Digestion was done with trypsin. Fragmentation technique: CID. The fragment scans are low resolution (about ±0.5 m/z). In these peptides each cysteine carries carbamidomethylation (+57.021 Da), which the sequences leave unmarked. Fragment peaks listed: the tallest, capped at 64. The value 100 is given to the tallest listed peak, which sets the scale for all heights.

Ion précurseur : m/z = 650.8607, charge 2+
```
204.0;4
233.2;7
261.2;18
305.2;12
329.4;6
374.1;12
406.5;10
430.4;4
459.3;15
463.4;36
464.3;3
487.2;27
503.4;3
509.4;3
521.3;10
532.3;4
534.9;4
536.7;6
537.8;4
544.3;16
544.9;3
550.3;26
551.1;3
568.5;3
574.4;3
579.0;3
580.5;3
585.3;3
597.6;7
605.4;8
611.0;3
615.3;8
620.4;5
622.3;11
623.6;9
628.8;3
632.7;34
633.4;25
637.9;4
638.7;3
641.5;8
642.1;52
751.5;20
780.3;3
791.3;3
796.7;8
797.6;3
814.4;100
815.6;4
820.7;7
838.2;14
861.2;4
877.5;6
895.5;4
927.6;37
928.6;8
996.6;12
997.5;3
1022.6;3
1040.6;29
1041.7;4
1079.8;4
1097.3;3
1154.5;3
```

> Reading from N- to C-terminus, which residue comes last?
Lysine, i.e. K.

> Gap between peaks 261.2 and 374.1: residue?
Taking the difference yields 112.9, in agreement with leucine or isoleucine (L/I), residue mass 113.1.

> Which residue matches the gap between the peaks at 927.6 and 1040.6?
Observed 113.0, residue mass 113.1, matched to leucine or isoleucine (L/I).

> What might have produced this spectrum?
LFILYTSGTTGK (prob. 99%)

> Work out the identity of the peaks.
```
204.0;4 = unknown
233.2;7 = a2
261.2;18 = b2
305.2;12 = y3
329.4;6 = unknown
374.1;12 = b3
406.5;10 = unknown
430.4;4 = unknown
459.3;15 = a4
463.4;36 = y5
464.3;3 = unknown
487.2;27 = b4
503.4;3 = unknown
509.4;3 = unknown
521.3;10 = y10++
532.3;4 = y6-H2O
534.9;4 = unknown
536.7;6 = unknown
537.8;4 = unknown
544.3;16 = unknown
544.9;3 = unknown
550.3;26 = y6
551.1;3 = unknown
568.5;3 = unknown
574.4;3 = unknown
579.0;3 = unknown
580.5;3 = unknown
585.3;3 = unknown
597.6;7 = unknown
605.4;8 = unknown
611.0;3 = unknown
615.3;8 = unknown
620.4;5 = unknown
622.3;11 = a5
623.6;9 = unknown
628.8;3 = unknown
632.7;34 = unknown
633.4;25 = b5-NH3 or y7-H2O
637.9;4 = unknown
638.7;3 = unknown
641.5;8 = unknown
642.1;52 = parent-H2O++
751.5;20 = b6
780.3;3 = unknown
791.3;3 = unknown
796.7;8 = unknown
797.6;3 = unknown
814.4;100 = y8
815.6;4 = y8 isotope
820.7;7 = unknown
838.2;14 = unknown
861.2;4 = unknown
877.5;6 = b8-H2O
895.5;4 = b8
927.6;37 = y9
928.6;8 = y9 isotope
996.6;12 = b9
997.5;3 = b9 isotope
1022.6;3 = y10-H2O
1040.6;29 = y10
1041.7;4 = y10 isotope
1079.8;4 = unknown
1097.3;3 = unknown
1154.5;3 = unknown
```

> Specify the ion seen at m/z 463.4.
The signal at m/z 463.4 is annotated y5: the last 5 residues (GTTGK), charge 1+.